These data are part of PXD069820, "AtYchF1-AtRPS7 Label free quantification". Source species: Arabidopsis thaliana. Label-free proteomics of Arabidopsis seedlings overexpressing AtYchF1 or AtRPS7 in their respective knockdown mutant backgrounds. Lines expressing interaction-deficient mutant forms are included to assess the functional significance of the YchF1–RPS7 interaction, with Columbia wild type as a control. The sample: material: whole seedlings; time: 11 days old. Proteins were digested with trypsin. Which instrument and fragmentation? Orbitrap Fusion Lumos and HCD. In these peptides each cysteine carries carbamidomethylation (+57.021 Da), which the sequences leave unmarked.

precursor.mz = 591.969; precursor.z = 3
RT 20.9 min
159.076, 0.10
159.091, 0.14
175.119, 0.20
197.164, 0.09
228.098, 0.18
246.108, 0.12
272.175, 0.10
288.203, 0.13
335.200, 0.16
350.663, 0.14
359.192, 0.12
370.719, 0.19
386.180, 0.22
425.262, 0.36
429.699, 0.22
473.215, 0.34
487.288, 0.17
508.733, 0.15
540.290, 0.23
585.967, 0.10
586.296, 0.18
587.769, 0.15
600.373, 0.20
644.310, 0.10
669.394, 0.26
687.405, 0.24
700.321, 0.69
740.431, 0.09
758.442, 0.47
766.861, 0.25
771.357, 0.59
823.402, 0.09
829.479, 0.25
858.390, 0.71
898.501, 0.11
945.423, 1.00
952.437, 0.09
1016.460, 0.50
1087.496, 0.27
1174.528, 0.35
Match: KLSSALSAASSACDHIR, 99%
Calculated monoisotopic mass: 1772.8839 Da
Share of listed intensity explained: 96%
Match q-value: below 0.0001
Stretches of unproven order: S3-A5
Interpreted peaks: 159.076 (int. SA) | 175.119 (y1) | 228.098 (int. SSA-H2O) | 246.108 (int. SSA) | 288.203 (y2) | 335.200 (b7-H2O++) | 350.663 (y5++) | 359.192 (int. LSSA) | 370.719 (b8-H2O++) | 386.180 (y6++) | 425.262 (y3) | 429.699 (y7++) | 473.215 (y8++) | 487.288 (b5) | 508.733 (y9++) | 540.290 (y4) | 585.967 (precursor-H2O+++) | 586.296 (precursor-NH3+++) | 587.769 (y11++) | 600.373 (b6) | 644.310 (y12++) | 669.394 (b7-H2O) | 687.405 (b7) | 700.321 (y5) | 740.431 (b8-H2O) | 758.442 (b8) | 766.861 (y15++) | 771.357 (y6) | 823.402 (y16++) | 829.479 (b9) | 858.390 (y7) | 898.501 (b10-H2O) | 945.423 (y8) | 1016.460 (y9) | 1087.496 (y10) | 1174.528 (y11)